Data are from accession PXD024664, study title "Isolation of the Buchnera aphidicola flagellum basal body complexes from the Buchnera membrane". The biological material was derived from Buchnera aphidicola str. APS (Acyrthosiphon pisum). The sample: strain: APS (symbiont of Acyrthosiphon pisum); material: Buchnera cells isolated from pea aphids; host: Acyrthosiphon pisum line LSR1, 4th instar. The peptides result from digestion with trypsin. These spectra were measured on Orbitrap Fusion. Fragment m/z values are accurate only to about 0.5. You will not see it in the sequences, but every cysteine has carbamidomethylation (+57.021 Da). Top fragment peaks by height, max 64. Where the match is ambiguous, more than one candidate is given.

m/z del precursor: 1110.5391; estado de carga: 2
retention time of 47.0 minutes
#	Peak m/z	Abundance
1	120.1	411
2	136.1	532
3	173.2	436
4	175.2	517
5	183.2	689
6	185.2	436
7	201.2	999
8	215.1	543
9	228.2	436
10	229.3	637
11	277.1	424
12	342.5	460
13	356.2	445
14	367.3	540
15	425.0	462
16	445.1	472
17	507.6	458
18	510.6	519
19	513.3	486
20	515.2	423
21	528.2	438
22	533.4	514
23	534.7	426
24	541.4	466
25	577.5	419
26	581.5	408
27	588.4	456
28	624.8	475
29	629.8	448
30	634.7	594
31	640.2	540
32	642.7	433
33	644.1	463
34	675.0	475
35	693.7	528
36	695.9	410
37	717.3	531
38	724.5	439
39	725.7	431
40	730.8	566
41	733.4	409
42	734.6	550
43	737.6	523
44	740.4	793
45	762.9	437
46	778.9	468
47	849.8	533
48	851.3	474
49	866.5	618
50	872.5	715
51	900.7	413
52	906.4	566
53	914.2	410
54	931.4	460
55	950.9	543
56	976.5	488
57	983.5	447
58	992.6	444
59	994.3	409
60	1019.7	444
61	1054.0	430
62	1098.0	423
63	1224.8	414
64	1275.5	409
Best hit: ISIWNNWANESGDVGPIYGK
Reliability: fairly high
Also possible: n/a
Formula: C101H146N26O31
Monoisotopic mass: 2219.0647 Da
Precursor error: -0.5 ppm
Matched intensity: 14%
Cleavages seen: 6 of 19
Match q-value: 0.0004
Observed mass: 2219.064 Da
Order not fixed by the main ion series: I1-S2, I3-E10, S11-D13, P16-I17, Y18-K20
Fragment matches: 367.3 y3 | 577.5 y5 | 634.7 y6 | 733.4 y7 | 992.6 y10 | 201.2 b2 | 173.2 a2 | 136.1 immonium Y